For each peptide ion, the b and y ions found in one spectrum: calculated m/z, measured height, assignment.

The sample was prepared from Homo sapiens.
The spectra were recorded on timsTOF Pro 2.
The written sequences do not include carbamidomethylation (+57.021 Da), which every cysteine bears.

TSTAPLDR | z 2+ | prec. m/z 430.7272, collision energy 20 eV
403.230 (Intensität 817) y(3)
500.283 (Intensität 1000) y(4)
571.309 (Intensität 728) b(6)
571.320 (Intensität 450) y(5)
672.367 (Intensität 958) y(6)
759.400 (Intensität 696) y(7)

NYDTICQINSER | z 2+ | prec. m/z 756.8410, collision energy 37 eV
278.114 (Intensität 236) b(2)
393.140 (Intensität 253) b(3)
494.188 (Intensität 668) b(4)
505.237 (Intensität 394) y(4)
607.272 (Intensität 209) b(5)
618.321 (Intensität 1000) y(5)
746.379 (Intensität 312) y(6)
906.410 (Intensität 750) y(7)
1008.445 (Intensität 188) b(8)
1019.494 (Intensität 247) y(8)
1120.542 (Intensität 298) y(9)
1235.568 (Intensität 521) y(10)

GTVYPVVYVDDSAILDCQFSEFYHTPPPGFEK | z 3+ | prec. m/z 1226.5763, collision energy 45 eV
421.208 (Intensität 917) b(4)
518.261 (Intensität 624) b(5)
617.329 (Intensität 617) b(6)
660.325 (Intensität 579) y(11) 2+
716.398 (Intensität 519) b(7)
771.404 (Intensität 361) y(7)
879.461 (Intensität 504) b(8)
978.529 (Intensität 1000) b(9)
1403.639 (Intensität 692) b(24) 2+
1531.200 (Intensität 827) y(26) 2+

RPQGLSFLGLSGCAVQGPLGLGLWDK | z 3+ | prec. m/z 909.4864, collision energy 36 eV
561.303 (Intensität 1000) y(4)
618.325 (Intensität 376) y(5)
788.430 (Intensität 329) y(7)
914.475 (Intensität 618) y(18) 2+
956.531 (Intensität 322) b(9)
998.567 (Intensität 550) y(9)
1055.588 (Intensität 550) y(10)
1069.615 (Intensität 188) b(10)
1156.647 (Intensität 436) b(11)

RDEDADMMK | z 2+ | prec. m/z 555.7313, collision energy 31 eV
278.153 (Intensität 823) y(2)
401.178 (Intensität 738) b(3)
409.194 (Intensität 877) y(3)
516.205 (Intensität 1000) b(4)
595.258 (Intensität 400) y(5)
702.269 (Intensität 685) b(6)
833.309 (Intensität 685) b(7)
964.350 (Intensität 923) b(8)